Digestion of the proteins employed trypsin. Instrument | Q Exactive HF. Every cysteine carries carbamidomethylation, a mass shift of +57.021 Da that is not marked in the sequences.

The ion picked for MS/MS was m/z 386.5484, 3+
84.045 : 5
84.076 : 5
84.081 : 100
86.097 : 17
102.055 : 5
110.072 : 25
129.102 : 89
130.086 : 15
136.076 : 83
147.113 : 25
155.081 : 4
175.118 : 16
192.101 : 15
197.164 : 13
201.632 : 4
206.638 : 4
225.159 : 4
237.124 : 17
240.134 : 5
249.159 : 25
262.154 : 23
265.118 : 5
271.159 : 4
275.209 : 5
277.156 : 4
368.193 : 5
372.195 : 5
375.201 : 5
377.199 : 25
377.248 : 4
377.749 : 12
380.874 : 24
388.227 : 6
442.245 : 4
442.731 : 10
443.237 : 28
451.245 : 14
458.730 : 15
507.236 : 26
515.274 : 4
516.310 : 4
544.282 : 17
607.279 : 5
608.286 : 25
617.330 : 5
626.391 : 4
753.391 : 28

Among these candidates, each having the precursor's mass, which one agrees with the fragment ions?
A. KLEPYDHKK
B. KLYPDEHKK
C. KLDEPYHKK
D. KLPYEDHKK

Best fit: B
Counting the matched b and y ions gives 5 for A, 9 for B, 5 for C and 5 for D.

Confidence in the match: 0.99
Interpreted peaks: 147.113 -> y1; 275.209 -> y2; 206.638 -> y3++; 271.159 -> y4++; 753.391 -> y6; 377.199 -> y6++; 458.730 -> y7++; 515.274 -> y8++; 617.330 -> b5; 129.102 -> y1-H2O; 130.086 -> y1-NH3; 262.154 -> y4-H2O++; 368.193 -> y6-H2O++; 225.159 -> b2-NH3; 388.227 -> b3-NH3; 380.874 -> precursor-NH3+++; 249.159 -> int LY-CO; 277.156 -> int LY; 84.045 -> imm E-H2O; 84.081 -> imm K-NH3; 86.097 -> imm L/I; 102.055 -> imm E; 110.072 -> imm H; 136.076 -> imm Y